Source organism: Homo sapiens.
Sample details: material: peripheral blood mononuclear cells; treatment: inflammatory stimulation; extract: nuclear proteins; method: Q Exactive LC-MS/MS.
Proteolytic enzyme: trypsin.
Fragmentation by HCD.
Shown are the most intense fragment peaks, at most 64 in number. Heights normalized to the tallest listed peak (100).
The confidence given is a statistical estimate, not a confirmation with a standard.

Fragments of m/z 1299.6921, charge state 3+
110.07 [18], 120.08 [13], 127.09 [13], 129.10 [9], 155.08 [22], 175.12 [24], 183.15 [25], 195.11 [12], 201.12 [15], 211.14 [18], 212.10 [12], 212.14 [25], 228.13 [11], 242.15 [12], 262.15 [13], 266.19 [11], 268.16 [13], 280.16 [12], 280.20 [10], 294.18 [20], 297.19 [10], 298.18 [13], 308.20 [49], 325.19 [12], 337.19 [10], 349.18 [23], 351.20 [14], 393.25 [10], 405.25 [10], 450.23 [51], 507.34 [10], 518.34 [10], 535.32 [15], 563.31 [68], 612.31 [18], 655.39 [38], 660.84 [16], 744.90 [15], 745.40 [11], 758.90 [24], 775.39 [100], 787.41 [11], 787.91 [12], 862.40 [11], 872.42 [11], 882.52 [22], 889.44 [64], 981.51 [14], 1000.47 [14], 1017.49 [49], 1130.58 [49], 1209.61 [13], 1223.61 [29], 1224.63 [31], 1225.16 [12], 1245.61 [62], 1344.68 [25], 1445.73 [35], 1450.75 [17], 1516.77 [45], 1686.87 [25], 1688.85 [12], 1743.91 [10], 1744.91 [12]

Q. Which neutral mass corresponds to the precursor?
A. Result 3896.054 Da; calc: (m/z − 1.00728) × 3.

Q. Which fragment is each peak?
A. y1 +R (175.12); y2 +S (262.15); y3 +S (349.18); y4 +T (450.23); y5 +I (563.31); y7 +PD (775.39); y8 +N (889.44); y9 +Q (1017.49); y10 +I (1130.58); y11 +D (1245.61); y12 +V (1344.68); y13 +T (1445.73); y14 +A (1516.77); y16 +GL (1686.87); b3 +GGL (228.13); b4 +P (325.19); b6 +PL (535.32); b9 +PLH (882.52); b16 (1450.75); b19 +PPV (1743.91); y9-NH3 (1000.47); a4 (297.19); internal PG-CO (127.09); internal PG (155.08); internal LP-CO (183.15); internal PP (195.11); internal LS (201.12); internal LP (211.14); internal NP (212.10); internal IQ (242.15); internal GLP (268.16); internal PLS-H2O (280.16); internal PPV (294.18); internal PLS (298.18); internal LPP (308.20); internal GPPV (351.20); internal PPLP (405.25); internal PPLPL (518.34); internal PPLPLH (655.39); immonium H (110.07); b19 isotope (1744.91)

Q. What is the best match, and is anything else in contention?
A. GGLPPLPLHPGGDQGGPPVGPLSLGLATVDIQNPDITSSR [secure, 99%]

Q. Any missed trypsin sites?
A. None were missed.

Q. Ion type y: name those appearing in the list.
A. y1, y2, y3, y4, y5, y7, y8, y9, y10, y11, y12, y13, y14 and y16.